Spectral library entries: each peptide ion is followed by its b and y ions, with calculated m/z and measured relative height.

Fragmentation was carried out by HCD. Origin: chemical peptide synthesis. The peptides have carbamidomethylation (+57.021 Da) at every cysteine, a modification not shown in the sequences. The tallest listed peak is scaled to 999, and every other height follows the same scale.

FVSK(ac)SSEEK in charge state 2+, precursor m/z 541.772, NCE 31
147.113	30	y1
247.144	160	b2
276.155	50	y2
334.176	20	b3
375.187	10	y6++
405.198	20	y3
418.703	50	y7++
468.238	30	y8++
492.230	50	y4
579.262	170	y5
749.368	80	y6
836.400	999	y7
935.468	100	y8

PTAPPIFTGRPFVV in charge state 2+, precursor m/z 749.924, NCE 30
199.108	30	b2
270.145	40	b3
367.198	20	b4
566.829	60	y10++
577.334	10	b6
615.356	999	y11++
650.874	20	y12++
674.398	20	y6
775.446	50	y7
922.515	90	y8
1035.599	30	y9
1132.651	160	y10
1229.704	160	y11
1300.741	40	y12
1401.789	30	y13

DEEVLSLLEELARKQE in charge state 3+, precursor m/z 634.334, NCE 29
245.077	599	b2
276.119	30	y2
374.119	490	b3
404.214	30	y3
473.188	140	b4
501.764	40	y8++
558.306	120	y9++
560.315	30	y4
586.272	20	b5
614.848	120	y10++
631.352	50	y5
658.364	639	y11++
714.906	999	y12++
744.436	40	y6
764.441	539	y13++
828.962	749	y14++
873.479	40	y7
1002.521	60	y8
1115.605	30	y9

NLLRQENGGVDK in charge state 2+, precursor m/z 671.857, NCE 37
147.113	659	y1
228.134	260	b2
262.140	999	y2
361.208	100	y3
418.230	110	y4
463.246	80	b8++
475.251	120	y5
497.319	200	b4
589.294	90	y6
754.421	210	b6
868.464	200	b7
925.485	100	b8
982.506	649	b9
1002.496	110	y9
1081.575	280	b10
1115.580	150	y10
1196.602	519	b11

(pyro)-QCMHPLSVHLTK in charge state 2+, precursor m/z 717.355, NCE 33
147.113	639	y1
248.160	460	y2
272.070	160	b2
361.245	260	y3
498.303	250	y4
516.303	130	y9++
537.236	609	b9++
540.169	779	b4
593.778	140	b10++
644.302	170	b11++
684.404	90	y6
750.306	150	b6
837.338	120	b7
894.541	999	y8
936.407	210	b8
1073.466	330	b9
1186.550	130	b10